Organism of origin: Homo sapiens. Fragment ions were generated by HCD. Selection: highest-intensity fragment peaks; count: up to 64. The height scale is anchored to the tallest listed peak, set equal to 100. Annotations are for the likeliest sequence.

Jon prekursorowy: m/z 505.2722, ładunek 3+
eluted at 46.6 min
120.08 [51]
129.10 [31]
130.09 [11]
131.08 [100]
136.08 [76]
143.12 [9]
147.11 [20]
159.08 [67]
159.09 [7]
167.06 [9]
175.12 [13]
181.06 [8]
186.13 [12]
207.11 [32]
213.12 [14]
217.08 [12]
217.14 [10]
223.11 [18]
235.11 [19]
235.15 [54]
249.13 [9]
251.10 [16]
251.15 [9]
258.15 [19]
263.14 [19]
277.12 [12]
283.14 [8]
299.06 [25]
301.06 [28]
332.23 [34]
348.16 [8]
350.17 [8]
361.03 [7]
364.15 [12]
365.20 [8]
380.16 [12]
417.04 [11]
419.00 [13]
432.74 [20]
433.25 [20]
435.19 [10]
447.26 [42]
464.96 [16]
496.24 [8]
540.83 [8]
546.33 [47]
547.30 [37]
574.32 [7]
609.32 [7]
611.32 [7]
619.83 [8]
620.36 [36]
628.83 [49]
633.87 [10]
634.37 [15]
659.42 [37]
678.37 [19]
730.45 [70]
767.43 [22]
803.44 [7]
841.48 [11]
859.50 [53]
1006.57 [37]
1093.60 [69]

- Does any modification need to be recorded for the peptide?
  The answer is no.

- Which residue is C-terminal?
  Lysine (K).

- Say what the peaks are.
  y1	147.11
y3	332.23
y4	447.26
y5	546.33
y6	659.42
y7	730.45
y8	859.50
y9	1006.57
y10	1093.60
y10++	547.30
y11++	628.83
y12++	678.37
b2	159.08
b3	258.15
y1-H2O	129.10
y1-NH3	130.09
y8-H2O	841.48
y11-H2O++	619.83
a2	131.08
GK internal	186.13
SF-CO internal	207.11
YS-CO internal	223.11
SF internal	235.11
VY-CO internal	235.15
FE-CO internal	249.13
YS internal	251.10
VY internal	263.14
FE internal	277.12
FEA internal	348.16
VYS internal	350.17
SFE internal	364.15
SFEA internal	435.19
imm. F	120.08
imm. Y	136.08

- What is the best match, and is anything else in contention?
  SAVYSFEALVDGKK (99%)

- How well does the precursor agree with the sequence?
  Compared with the calculated m/z (505.2681), the error amounts to +8.2 ppm.

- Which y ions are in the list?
  y1, y3, y4, y5, y6, y7, y8, y9, y10, y11 and y12.

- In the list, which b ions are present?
  b2 and b3.